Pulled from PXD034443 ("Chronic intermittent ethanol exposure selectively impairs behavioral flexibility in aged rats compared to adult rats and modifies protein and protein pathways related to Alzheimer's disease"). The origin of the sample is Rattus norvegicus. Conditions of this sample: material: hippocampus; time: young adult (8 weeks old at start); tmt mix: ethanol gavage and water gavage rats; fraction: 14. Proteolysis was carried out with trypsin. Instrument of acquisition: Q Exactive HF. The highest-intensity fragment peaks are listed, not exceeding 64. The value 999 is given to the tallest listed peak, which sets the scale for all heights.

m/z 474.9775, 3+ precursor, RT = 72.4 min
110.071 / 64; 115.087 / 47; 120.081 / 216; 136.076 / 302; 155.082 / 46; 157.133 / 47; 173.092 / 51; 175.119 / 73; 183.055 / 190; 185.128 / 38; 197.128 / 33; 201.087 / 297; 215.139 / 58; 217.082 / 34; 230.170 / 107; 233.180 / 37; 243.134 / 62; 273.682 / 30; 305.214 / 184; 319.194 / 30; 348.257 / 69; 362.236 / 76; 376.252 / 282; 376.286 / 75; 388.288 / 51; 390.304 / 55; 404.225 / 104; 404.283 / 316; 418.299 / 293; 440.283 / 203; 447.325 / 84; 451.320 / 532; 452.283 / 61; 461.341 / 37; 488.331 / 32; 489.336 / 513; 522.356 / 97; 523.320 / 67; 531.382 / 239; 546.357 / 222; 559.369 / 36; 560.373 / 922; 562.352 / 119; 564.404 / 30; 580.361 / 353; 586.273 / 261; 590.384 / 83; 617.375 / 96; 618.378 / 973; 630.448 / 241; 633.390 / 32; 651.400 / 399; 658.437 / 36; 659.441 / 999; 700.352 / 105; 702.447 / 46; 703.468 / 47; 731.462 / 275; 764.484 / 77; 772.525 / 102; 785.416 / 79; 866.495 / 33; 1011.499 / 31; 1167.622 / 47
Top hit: [TMTpro]-ALAVLAEK[TMTpro] [99%]
PTMs: a TMTpro tag on the N-terminus and a TMTpro tag on K8
Precursor mass error: +0.3 ppm
Matched intensity: 47%
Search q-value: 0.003
Taxon: Rattus norvegicus
Observed mass: 1421.911 Da
Identified fragments: b4 = 659.441, b3 = 560.373, y1 = 451.320, b2 = 489.336, y3 = 651.400, y2 = 580.361, int. AE = 201.087, b1 = 376.252, intact tag = 305.214, y2-H2O = 562.352, b5 = 772.525, y4 = 764.484, a1 = 348.257, int. AE-CO = 173.092, int. LA-CO = 157.133, int. LA = 185.128, a2 = 461.341, y3-H2O = 633.390